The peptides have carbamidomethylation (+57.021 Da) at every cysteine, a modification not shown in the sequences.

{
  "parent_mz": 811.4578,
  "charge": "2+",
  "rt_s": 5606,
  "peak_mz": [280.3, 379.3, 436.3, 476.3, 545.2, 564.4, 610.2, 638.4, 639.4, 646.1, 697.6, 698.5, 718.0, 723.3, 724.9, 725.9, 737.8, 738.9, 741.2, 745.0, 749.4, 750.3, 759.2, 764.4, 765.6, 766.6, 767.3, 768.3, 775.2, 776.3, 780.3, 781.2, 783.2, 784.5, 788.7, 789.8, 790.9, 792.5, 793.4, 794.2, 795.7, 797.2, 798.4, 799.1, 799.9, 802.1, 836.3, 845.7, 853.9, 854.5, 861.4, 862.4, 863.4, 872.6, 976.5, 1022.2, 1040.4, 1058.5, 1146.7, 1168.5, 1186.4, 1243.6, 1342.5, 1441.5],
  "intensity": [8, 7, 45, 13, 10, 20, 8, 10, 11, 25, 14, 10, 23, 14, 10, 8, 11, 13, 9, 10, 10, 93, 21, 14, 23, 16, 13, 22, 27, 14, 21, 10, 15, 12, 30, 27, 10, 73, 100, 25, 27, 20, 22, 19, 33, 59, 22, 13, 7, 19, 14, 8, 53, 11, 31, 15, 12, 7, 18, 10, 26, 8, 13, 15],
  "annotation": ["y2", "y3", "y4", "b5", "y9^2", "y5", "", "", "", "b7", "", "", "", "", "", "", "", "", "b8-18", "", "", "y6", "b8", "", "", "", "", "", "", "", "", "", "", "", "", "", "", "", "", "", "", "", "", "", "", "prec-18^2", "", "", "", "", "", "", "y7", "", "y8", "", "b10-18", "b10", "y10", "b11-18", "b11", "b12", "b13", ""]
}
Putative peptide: TSTADGLLLWQGVVR[Label:13C(6)], probability 99%
Explained intensity: 37%
Bond coverage: 9 of 14
Species: Mus musculus
Residues the ladder does not order: T1-D5, V14-R15

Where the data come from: Material from Mus musculus was analysed. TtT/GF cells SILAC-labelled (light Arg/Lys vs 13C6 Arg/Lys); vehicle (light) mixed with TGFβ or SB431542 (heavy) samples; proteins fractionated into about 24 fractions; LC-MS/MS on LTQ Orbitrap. The sample: strain: TtT/GF; material: cultured cells; silac mix: vehicle (light) and SB431542 TGFβ receptor I inhibitor (heavy); fraction: fraction 10. Proteolytic enzyme: trypsin. The spectra were recorded on LTQ Orbitrap. Fragments were measured at unit resolution, so match them within 0.5 m/z.